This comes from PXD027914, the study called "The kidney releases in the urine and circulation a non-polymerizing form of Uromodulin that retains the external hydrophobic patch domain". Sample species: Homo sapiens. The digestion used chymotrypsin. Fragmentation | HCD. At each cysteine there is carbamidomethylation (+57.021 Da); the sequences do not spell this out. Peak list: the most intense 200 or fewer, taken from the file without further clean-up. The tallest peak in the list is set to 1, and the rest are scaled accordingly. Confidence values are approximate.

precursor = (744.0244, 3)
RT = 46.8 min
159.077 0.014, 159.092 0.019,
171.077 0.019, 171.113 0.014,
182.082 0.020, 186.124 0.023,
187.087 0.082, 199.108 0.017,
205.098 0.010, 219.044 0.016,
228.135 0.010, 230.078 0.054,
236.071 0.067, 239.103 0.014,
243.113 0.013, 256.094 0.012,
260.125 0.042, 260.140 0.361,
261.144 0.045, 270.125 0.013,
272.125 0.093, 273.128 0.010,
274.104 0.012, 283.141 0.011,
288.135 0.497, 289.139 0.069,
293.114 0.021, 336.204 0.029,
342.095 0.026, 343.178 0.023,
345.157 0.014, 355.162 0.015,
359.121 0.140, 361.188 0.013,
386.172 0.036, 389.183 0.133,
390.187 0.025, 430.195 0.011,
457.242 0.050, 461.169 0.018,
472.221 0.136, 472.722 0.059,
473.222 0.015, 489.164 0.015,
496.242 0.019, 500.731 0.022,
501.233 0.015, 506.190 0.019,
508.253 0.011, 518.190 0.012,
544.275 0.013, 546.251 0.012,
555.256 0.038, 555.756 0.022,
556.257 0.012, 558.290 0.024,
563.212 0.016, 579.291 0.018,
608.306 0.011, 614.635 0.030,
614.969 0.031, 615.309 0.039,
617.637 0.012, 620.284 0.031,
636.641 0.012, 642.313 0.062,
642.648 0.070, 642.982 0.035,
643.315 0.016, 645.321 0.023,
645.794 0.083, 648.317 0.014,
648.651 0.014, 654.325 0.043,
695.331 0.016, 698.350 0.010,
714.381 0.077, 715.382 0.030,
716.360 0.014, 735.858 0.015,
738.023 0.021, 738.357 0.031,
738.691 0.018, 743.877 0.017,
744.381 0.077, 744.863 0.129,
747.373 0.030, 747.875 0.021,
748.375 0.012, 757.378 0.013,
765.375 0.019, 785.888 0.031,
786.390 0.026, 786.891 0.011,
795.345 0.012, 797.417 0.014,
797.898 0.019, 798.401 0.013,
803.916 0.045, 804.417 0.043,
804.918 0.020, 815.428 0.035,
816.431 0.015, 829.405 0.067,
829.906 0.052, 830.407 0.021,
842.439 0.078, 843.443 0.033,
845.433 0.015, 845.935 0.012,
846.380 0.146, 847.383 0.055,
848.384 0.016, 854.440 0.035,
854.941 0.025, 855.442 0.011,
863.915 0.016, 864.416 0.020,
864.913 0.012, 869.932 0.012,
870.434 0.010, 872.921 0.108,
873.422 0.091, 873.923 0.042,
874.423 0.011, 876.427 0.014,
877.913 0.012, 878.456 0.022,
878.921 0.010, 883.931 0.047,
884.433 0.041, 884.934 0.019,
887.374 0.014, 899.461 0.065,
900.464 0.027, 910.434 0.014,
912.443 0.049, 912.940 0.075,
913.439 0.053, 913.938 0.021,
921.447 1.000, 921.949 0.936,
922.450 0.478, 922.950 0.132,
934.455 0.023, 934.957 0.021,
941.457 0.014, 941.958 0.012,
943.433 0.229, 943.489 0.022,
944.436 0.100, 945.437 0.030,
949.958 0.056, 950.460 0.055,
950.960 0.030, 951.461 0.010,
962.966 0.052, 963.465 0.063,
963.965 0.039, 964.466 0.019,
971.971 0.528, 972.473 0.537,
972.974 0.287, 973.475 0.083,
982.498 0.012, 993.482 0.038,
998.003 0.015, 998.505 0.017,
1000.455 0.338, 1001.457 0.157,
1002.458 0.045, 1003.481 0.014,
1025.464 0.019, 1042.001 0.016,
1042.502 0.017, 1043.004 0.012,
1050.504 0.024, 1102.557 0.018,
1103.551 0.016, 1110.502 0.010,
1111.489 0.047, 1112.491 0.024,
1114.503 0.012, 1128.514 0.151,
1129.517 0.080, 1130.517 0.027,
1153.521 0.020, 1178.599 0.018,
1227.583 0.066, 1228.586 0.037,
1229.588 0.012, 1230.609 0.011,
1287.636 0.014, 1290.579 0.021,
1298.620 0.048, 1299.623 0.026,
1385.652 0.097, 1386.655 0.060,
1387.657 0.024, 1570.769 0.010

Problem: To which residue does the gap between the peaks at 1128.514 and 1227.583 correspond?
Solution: Taking the difference yields 99.069, in agreement with valine (V), residue mass 99.068.

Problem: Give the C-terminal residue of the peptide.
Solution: Glycine, symbol G.

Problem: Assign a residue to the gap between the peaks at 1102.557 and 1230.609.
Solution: The gap comes to 128.052. The residue that fits is glutamine (Q), residue mass 128.059.

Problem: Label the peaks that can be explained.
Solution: y2 = 236.071, y5 = 620.284, y7 = 846.380, y8 = 943.433, y8(2+) = 472.221, y9 = 1000.455, y9(2+) = 500.731, y10 = 1128.514, y11 = 1227.583, y12 = 1298.620, y13 = 1385.652, y14(2+) = 757.378, y15 = 1570.769, y15(2+) = 785.888, y16(2+) = 829.405, y17(2+) = 872.921, y18(2+) = 921.447, y18(3+) = 614.635, y19(2+) = 971.971, y19(3+) = 648.317, b2 = 288.135, b3 = 389.183, b10 = 1003.481, b11 = 1102.557, b12 = 1230.609, b13 = 1287.636, b18(2+) = 941.457, b19(2+) = 998.003, y10-H2O = 1110.502, y10-NH3 = 1111.489, y17-H2O(2+) = 863.915, y18-H2O(2+) = 912.443, y18-NH3(2+) = 912.940, y19-H2O(2+) = 962.966, b2-H2O = 270.125, b5-H2O = 555.256, a2 = 260.140, a3 = 361.188, parent-H2O(3+) = 738.023, int. SA = 159.077, int. AV = 171.113, int. GK = 186.124, int. TP = 199.108, int. VQ = 228.135, int. PSS = 272.125, int. QGP = 283.141, int. PSSGK = 457.242, int. PSSGKS = 544.275, W immonium = 159.092, a2+i = 261.144, int. PSS+i = 273.128, b2+i = 289.139, b3+i = 390.187, y8(2+)+i = 472.722, y8(2+)+2i = 473.222, y9(2+)+i = 501.233, b5-H2O+i = 556.257, y18(3+)+i = 614.969, y18(3+)+2i = 615.309, y19(3+)+i = 648.651, parent-H2O(3+)+i = 738.357, parent-H2O(3+)+2i = 738.691, y15(2+)+i = 786.390, y15(2+)+2i = 786.891, y16(2+)+i = 829.906, y16(2+)+2i = 830.407, y7+i = 847.383, y7+2i = 848.384, y17-H2O(2+)+i = 864.416, y17-H2O(2+)+2i = 864.913, y17(2+)+i = 873.422, y17(2+)+2i = 873.923, y17(2+)+3i = 874.423, y18-NH3(2+)+i = 913.439, y18-NH3(2+)+2i = 913.938, y18(2+)+i = 921.949, y18(2+)+2i = 922.450, y18(2+)+3i = 922.950, b18(2+)+i = 941.958, y8+i = 944.436, y8+2i = 945.437, y19-H2O(2+)+i = 963.465, y19-H2O(2+)+2i = 963.965, y19-H2O(2+)+3i = 964.466, y19(2+)+i = 972.473, y19(2+)+2i = 972.974, y19(2+)+3i = 973.475, b19(2+)+i = 998.505, y9+i = 1001.457, y9+2i = 1002.458, b11+i = 1103.551, y10-NH3+i = 1112.491, y10+i = 1129.517, y10+2i = 1130.517, y11+i = 1228.586, y11+2i = 1229.588, y12+i = 1299.623, y13+i = 1386.655, y13+2i = 1387.657

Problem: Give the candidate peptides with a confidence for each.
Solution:
1) TWTPSSGKSAVQGPPERDLCG (0.99)